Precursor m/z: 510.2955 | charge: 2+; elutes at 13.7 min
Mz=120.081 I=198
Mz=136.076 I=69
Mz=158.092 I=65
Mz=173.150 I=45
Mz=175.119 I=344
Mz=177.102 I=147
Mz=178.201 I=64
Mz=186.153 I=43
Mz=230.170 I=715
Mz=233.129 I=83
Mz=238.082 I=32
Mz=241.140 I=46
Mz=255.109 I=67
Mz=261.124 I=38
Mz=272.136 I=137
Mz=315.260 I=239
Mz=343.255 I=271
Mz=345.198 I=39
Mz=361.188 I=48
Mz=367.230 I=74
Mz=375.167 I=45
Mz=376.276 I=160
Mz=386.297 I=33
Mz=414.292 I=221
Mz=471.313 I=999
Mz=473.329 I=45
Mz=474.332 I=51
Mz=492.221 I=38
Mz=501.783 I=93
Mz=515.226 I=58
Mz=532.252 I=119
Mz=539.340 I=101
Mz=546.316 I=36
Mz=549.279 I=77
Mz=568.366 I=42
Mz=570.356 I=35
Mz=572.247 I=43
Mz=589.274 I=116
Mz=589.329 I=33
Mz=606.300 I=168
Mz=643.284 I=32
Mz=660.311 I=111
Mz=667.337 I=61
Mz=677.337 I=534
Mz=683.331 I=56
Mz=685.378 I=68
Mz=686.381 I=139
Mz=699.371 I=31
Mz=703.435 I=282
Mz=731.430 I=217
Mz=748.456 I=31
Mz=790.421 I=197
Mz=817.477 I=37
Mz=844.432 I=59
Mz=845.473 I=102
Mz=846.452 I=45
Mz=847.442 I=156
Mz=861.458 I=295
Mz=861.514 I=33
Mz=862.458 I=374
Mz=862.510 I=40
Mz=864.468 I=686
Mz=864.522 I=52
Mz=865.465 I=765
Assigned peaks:
175.119: y1 +R
549.279: y4 +PYN
606.300: y5 +G
677.337: y6 +A
343.255: b1 +[TMT6plex]-I
414.292: b2 +A
471.313: b3 +G
568.366: b4 +P
731.430: b5 +Y
845.473: b6 +N
158.092: y1-NH3
272.136: y2-NH3
532.252: y4-NH3
589.274: y5-NH3
660.311: y6-NH3
315.260: a1
386.297: a2
703.435: a5
817.477: a6
501.783: parent-NH3²⁺
233.129: internal-PY-CO
261.124: internal-PY
375.167: internal-PYN
136.076: imm(Y)
230.170: tag ion
Best match: [TMT6plex]-IAGPYNR (99%)
PTMs: a TMT 6/10/11-plex tag on the N-terminus
Calculated mass: 1018.5763 Da
Precursor mass error: +0.2 ppm
Matched intensity: 53%
Backbone bonds with an ion: 6 of 6
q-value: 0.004
Protein's organism: Mus musculus
Observed mass: 1018.576 Da
Peptide ends: one end was not made by the enzyme
Order not shown by the fragments: none

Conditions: Source species: Mus musculus. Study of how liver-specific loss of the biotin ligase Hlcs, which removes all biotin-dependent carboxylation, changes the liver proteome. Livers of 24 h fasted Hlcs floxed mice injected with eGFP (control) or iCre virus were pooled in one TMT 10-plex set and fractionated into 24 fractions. The sample was digested using trypsin. The mass spectrometer used was Orbitrap Fusion Lumos, with HCD as the fragmentation method.